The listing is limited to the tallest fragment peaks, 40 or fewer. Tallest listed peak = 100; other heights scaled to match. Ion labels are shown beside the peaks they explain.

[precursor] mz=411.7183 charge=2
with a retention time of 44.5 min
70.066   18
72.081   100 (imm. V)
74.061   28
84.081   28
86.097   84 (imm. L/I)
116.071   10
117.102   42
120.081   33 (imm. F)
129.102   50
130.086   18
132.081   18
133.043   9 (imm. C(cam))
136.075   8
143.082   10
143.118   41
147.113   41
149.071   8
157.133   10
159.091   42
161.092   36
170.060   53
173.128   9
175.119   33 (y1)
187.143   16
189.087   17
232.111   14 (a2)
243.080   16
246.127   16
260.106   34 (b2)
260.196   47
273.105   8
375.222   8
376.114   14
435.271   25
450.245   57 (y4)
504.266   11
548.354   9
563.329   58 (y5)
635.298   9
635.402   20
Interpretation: VC[+57.0215]LGAFR (95%)
PTMs: carbamidomethylation on C2
Theoretical neutral mass: 821.4218 Da
Bonds covered: 3 of 6
Stretches of unproven order: V1-C2, G4-F6

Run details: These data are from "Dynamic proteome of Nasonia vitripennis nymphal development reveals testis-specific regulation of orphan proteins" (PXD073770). organism=Nasonia vitripennis. Protein digestion was performed with trypsin. Instrument | Q Exactive HF.